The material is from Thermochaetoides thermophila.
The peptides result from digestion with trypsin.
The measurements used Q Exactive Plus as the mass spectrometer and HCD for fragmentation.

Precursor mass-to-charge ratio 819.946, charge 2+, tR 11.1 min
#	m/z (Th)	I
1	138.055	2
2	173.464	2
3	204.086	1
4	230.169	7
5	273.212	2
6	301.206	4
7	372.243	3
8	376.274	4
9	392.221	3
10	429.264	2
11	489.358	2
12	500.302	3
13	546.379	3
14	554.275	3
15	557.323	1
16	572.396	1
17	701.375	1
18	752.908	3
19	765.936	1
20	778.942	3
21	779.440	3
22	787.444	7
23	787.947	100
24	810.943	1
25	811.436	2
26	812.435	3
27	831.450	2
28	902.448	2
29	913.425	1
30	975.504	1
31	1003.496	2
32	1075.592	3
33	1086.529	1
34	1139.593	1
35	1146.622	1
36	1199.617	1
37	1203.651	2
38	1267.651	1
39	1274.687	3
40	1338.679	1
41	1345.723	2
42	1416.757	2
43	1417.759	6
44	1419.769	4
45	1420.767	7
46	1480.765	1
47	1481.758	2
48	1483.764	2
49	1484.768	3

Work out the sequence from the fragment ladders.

Precursor: m/z 819.946; charge: 2+; neutral mass: 1637.877 Da.

y ions, from the C-terminus, starting at water plus a proton (19.018):
y1 376.274: +357.256 = K(+229.16)
y2 489.358: +113.084 = L/I
y? 1139.593: +650.235 = unidentified residues
y? 1267.651: +128.058 = maybe Q, or A + G; order not shown
y? 1338.679: +71.028 = A
What is left from the last y ion to MH+: 300.21 = A with the terminal +229.16

b fragments, read from the N-terminus, starting with one proton (1.007):
b1 301.206: +300.199 = A with the terminal +229.16
b2 372.243: +71.037 = A
b3 429.264: +57.021 = G
b4 500.302: +71.038 = A
b5 557.323: +57.021 = G
b7 701.375: +144.052 = maybe G + S; order not shown
b9 902.448: +201.073 = maybe N + S; order not shown
b10 1003.496: +101.048 = T
MH+ - H2O - last b ion: 617.38 = unidentified residues

b 1003.496 plus y 489.358 differs from the neutral mass plus two protons by 147.04 = M(+15.99)

Together the steps give [+229.1629]-AAGAG[gap 144.052][gap 201.073]TM[+15.9949]LK[+229.1629], with each open stretch written as its mass. L stands for leucine or isoleucine, which have the same mass.

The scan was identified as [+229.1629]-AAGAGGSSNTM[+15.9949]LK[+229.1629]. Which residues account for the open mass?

144.052 = GS (calculated 144.053)
201.073 = SN (calculated 201.075)
The whole peptide comes to 1637.881 Da, against 1637.877 measured.

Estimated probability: 99%
Fragment matches: 230.17 -> intact tag, 273.21 -> a1+, 301.21 -> b1+, 372.24 -> b2+, 376.27 -> y1+, 429.26 -> b3+, 489.36 -> y2+, 500.30 -> b4+, 557.32 -> b5+, 572.40 -> y3-CH4SO+, 701.38 -> b7+, 787.95 -> parent-CH4SO++, 810.94 -> parent-H2O++, 811.44 -> parent-NH3++, 902.45 -> b9+, 975.50 -> a10+, 1003.50 -> b10+, 1075.59 -> y9-CH4SO+, 1086.53 -> b11-CH4SO+, 1139.59 -> y9+, 1146.62 -> y10-CH4SO+, 1199.62 -> b12-CH4SO+, 1203.65 -> y11-CH4SO+, 1267.65 -> y11+, 1274.69 -> y12-CH4SO+, 1338.68 -> y12+